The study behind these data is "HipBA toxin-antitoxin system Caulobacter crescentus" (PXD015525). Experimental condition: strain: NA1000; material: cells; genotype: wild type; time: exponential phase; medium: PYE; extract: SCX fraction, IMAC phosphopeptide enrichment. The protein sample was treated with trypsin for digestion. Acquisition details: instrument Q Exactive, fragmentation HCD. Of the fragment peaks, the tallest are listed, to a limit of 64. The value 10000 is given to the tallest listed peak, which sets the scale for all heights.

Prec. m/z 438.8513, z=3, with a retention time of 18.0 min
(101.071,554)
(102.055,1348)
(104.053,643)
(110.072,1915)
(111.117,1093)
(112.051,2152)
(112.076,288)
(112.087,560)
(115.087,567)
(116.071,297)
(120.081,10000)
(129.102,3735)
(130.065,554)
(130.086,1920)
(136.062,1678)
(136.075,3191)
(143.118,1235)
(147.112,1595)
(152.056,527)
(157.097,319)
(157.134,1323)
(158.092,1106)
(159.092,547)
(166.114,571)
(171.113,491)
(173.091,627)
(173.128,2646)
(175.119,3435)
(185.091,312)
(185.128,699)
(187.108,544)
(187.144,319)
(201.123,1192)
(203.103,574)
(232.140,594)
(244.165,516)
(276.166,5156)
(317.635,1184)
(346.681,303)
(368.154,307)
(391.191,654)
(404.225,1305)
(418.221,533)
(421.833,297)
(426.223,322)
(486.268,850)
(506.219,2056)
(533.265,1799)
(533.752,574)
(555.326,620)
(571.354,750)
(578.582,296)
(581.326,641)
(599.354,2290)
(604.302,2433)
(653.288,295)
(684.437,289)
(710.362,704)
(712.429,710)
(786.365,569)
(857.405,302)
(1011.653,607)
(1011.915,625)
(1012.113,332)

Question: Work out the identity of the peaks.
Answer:
y1 +R 175.119
y2 +T 276.166
y3 +D 391.191
y4 +D 506.219
y5 +F 653.288
b3 +TEH 368.154
y1-NH3 158.092
a2 203.103
immonium E 102.055
immonium M 104.053
immonium H 110.072
immonium R-NH3 112.087
immonium F 120.081

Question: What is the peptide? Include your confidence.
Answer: TEHM(+15.99)FFDDTR
Estimated confidence: 0.99
Apparently also in the isolation window: ERVTLLAEQTR (3+), giving y3 404.225, b4 486.268, y4 533.265, b5 599.354, y5 604.302, b6 712.429